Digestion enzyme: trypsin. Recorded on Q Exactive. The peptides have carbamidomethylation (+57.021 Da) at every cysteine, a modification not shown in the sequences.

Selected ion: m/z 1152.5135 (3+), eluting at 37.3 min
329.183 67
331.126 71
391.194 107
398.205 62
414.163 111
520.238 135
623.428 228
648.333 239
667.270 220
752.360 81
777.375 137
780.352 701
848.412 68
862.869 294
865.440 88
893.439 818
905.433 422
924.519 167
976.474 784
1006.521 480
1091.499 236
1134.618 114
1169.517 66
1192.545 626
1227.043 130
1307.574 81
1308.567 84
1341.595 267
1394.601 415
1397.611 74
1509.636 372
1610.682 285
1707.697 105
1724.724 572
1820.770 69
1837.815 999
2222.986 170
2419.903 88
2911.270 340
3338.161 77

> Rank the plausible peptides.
{"TLNSETQTENNADTVINTDSDTDAGAEKESER": "99%"}

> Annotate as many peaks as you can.
| m/z | ion |
|---|---|
| 1837.815 | y17 |
| 976.474 | y9 |
| 1192.545 | y11 |
| 1724.724 | y16 |
| 905.433 | y8 |
| 1394.601 | y13 |
| 1509.636 | y14 |
| 2911.270 | y27 |
| 862.869 | y16++ |
| 1610.682 | y15 |
| 1341.595 | y25++ |
| 648.333 | y5 |
| 1091.499 | y10 |
| 777.375 | y6 |
| 520.238 | y4 |
| 391.194 | y3 |
| 1707.697 | y16-NH3 |
| 1308.567 | y12 iso1 |
| 1307.574 | y12 |
| 331.126 | NSE internal |
| 1820.770 | y17-NH3 |
| 848.412 | y7 |
| 329.183 | b3 |
| 1169.517 | y22++ |
| 398.205 | b4-H2O |

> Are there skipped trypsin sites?
1 (after K28).

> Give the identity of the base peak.
m/z 1837.815 is assigned as y17, that is, the last 17 residues (INTDSDTDAGAEKESER), charge 1+.

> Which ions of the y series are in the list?
y3, y4, y5, y6, y7, y8, y9, y10, y11, y12, y13, y14, y15, y16, y17, y22, y25 and y27.